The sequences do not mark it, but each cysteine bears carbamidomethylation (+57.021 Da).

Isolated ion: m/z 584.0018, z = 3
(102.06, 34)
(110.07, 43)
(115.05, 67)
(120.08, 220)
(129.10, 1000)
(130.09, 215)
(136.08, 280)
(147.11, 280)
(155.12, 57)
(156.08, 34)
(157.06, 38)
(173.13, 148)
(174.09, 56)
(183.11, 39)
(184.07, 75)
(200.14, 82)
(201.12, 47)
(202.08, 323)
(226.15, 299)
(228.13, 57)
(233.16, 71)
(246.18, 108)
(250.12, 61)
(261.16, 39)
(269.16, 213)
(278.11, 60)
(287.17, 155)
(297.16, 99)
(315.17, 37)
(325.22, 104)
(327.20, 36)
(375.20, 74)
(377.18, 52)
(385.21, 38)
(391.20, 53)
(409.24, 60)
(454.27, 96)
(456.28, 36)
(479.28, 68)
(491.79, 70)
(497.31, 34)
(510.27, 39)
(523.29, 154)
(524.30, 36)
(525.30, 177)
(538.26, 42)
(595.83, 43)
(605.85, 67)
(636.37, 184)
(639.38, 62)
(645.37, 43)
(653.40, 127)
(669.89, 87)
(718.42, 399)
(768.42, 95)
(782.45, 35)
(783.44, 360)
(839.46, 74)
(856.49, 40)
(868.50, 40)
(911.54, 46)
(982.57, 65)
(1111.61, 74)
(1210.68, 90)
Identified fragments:
mz,ion
102.06,Imm-E
115.05,b2
120.08,Imm-F
129.10,y1-H2O
130.09,y1-NH3
136.08,Imm-Y
147.11,y1
173.13,SL-CO internal
174.09,a3
183.11,SL-H2O internal
184.07,b3-H2O
200.14,AK internal
201.12,SL internal
202.08,b3
226.15,PK internal
228.13,IN internal
233.16,FI-CO internal
246.18,y2
250.12,NY-CO internal
261.16,FI internal
278.11,NY internal
287.17,a4
297.16,b4-H2O
315.17,b4
325.22,PKV internal
375.20,FIN internal
377.18,NYV internal
391.20,INY internal
409.24,y3
454.27,PKVE internal
456.28,y7(2+)
491.79,y8(2+)
523.29,y4
525.30,PKVEA internal
538.26,FINY internal
605.85,y10(2+)
636.37,y5
639.38,b7
653.40,PKVEAK internal
669.89,y11(2+)
718.42,y12(2+)
768.42,b8
783.44,y6
839.46,b9
911.54,y7
982.57,y8
1111.61,y9
1210.68,y10
Ranking:
1) GGSLPKVEAKFINYVK | 0.99
PTMs: none; Share of listed intensity explained: 89%; Backbone bonds with an ion: 14 of 15; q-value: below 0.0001; Protein's organism: Homo sapiens; Neutral mass: 1748.984 Da

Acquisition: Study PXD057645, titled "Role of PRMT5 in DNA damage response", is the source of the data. Source organism: Homo sapiens. The proteins underwent trypsin digestion. Mass spectrometer: Orbitrap Exploris 240. Fragmentation method: HCD.